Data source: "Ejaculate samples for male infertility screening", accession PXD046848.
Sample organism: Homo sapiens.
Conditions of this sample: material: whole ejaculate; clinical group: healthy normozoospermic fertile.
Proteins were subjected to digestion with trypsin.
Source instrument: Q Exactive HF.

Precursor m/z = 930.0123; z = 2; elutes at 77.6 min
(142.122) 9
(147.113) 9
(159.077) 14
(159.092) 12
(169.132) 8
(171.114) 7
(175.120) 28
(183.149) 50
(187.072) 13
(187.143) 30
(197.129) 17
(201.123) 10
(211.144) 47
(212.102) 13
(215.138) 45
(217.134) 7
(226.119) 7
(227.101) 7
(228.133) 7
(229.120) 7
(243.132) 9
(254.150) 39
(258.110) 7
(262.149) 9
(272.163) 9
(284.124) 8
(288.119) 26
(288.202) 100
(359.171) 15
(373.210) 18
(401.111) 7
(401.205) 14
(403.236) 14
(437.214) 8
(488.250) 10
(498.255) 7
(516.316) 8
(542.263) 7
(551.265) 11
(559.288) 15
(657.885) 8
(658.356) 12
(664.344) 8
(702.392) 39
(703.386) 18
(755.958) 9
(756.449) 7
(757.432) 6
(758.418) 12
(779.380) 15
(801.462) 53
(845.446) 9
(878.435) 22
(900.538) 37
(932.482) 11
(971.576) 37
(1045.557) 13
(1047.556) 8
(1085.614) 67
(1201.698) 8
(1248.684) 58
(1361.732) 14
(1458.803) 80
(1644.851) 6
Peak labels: y1 +R 175.12; y2 +L 288.20; y3 +D 403.24; y4 +L 516.32; y5 +W 702.39; y6 +V 801.46; y7 +V 900.54; y8 +A 971.58; y9 +N 1085.61; y10 +Y 1248.68; y11 +L 1361.73; y12 +P 1458.80; y14 +GE 1644.85; b2 +LT 215.14; b3 +G 272.16; b4 +E 401.21; b5 +P 498.26; b2-H2O 197.13; b3-H2O 254.15; a2 187.14; a4 373.21; internal TG 159.08; internal AV 171.11; internal PL-CO 183.15; internal GE 187.07; internal LD-CO 201.12; internal PL 211.14; internal LD 229.12; internal GEP 284.12; internal TGE 288.12; internal PLYN 488.25; internal PLYNA 559.29; internal PLYNAV 658.36; imm W 159.09
Match: LTGEPLYNAVVWLDLR (50%); ITGEPLYNAVVWLDLR (50%)
I/L variants: identical fragment masses.
Neutral mass: 1858.010 Da